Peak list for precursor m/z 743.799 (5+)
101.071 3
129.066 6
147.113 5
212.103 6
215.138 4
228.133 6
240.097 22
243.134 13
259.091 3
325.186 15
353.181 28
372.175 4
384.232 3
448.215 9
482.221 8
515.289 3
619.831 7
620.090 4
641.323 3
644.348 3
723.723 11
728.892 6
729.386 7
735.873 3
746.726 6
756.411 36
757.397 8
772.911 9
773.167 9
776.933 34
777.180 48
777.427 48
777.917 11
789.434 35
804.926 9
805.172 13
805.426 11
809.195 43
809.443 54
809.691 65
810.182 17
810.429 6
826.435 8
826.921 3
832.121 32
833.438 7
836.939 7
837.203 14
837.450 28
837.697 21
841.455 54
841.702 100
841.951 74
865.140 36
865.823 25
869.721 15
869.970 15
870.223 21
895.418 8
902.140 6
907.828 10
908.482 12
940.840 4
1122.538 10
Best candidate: [-17.0265]-QQIEEQRVQVQVVERAQQVAVQEQEIARREK
Match probability: 0.90
PTMs: cyclisation to pyroglutamate on the N-terminus
Share of listed intensity explained: 26%
Bonds covered: 13 of 30
Observed mass: 3713.959 Da
Residues the ladder does not order: Q1-Q2, E5-R7, V13-V19, A20-V21, Q22-E23, Q24-E30
Ion assignments:
101.071 3 immonium Q
129.066 6 none
147.113 5 y1
212.103 6 a2
215.138 4 none
228.133 6 none
240.097 22 b2
243.134 13 none
259.091 3 none
325.186 15 a3
353.181 28 b3
372.175 4 internal IEE
384.232 3 internal QRV
448.215 9 b7++
482.221 8 b4
515.289 3 y8++
619.831 7 none
620.090 4 none
641.323 3 none
644.348 3 none
723.723 11 none
728.892 6 y12++
729.386 7 none
735.873 3 none
746.726 6 none
756.411 36 y19+++
757.397 8 none
772.911 9 none
773.167 9 none
776.933 34 none
777.180 48 none
777.427 48 none
777.917 11 none
789.434 35 y20+++
804.926 9 none
805.172 13 none
805.426 11 none
809.195 43 none
809.443 54 none
809.691 65 none
810.182 17 none
810.429 6 b21+++
826.435 8 none
826.921 3 none
832.121 32 y21+++
833.438 7 none
836.939 7 none
837.203 14 none
837.450 28 none
837.697 21 none
841.455 54 none
841.702 100 none
841.951 74 none
865.140 36 y22+++
865.823 25 none
869.721 15 none
869.970 15 none
870.223 21 none
895.418 8 b7
902.140 6 none
907.828 10 y23+++
908.482 12 b15-NH3++
940.840 4 y24+++
1122.538 10 b9

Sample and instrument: The sample material stems from Homo sapiens. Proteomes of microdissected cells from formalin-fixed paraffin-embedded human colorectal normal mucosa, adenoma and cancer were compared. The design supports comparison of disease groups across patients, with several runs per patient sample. Recorded for this sample: material: colorectal tissue, microdissected cells (FFPE); clinical group: adenoma. Digestion enzyme: trypsin. MS2 fragmentation method: HCD.